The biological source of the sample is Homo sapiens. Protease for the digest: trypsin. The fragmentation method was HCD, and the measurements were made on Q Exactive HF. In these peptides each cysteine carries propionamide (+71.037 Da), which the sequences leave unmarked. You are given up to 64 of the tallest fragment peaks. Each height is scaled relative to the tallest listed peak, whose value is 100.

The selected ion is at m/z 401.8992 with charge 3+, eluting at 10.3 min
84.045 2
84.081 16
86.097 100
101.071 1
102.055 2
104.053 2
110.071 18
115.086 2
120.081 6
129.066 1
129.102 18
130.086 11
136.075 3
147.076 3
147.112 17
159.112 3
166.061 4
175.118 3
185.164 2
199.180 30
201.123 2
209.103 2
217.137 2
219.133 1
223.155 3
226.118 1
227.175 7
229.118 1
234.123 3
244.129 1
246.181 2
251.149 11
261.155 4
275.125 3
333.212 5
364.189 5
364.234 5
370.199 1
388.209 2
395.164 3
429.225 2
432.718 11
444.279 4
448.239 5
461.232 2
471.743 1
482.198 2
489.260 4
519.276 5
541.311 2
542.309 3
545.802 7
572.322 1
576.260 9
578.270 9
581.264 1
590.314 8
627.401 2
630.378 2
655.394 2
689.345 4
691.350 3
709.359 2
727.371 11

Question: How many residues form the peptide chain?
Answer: It contains 11 residues.

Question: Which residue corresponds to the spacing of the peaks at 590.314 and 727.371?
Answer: The residue matching the gap of 137.057 is histidine (H), residue mass 137.059.

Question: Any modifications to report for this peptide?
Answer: Yes, namely deamidation on N8.

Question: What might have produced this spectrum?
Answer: ILLHHAAN(deam)SVK
Match probability: 99%
Lower-ranked matches: none

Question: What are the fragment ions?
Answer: 84.081 -> imm K-NH3, 86.097 -> imm L/I, 110.071 -> imm H, 129.102 -> y1-H2O, 130.086 -> y1-NH3, 147.112 -> y1, 199.180 -> a2, 209.103 -> internal HA, 223.155 -> internal LH-CO, 227.175 -> b2, 246.181 -> y2, 251.149 -> internal LH, 275.125 -> internal HH, 333.212 -> y3, 364.189 -> y7++, 364.234 -> internal LLH, 388.209 -> internal LHH, 395.164 -> internal HAAN(deam), 432.718 -> y8++, 448.239 -> y4, 489.260 -> y9++, 519.276 -> y5, 545.802 -> y10++, 590.314 -> y6, 709.359 -> y7-H2O, 727.371 -> y7

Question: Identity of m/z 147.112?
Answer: m/z 147.112: y1, the last residue (K), charge 1+.

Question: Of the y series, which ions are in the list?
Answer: y1, y2, y3, y4, y5, y6, y7, y8, y9 and y10.

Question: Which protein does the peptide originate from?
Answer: Succinate-semialdehyde dehydrogenase, mitochondrial (ALDH5A1, P51649), residues 291 to 301.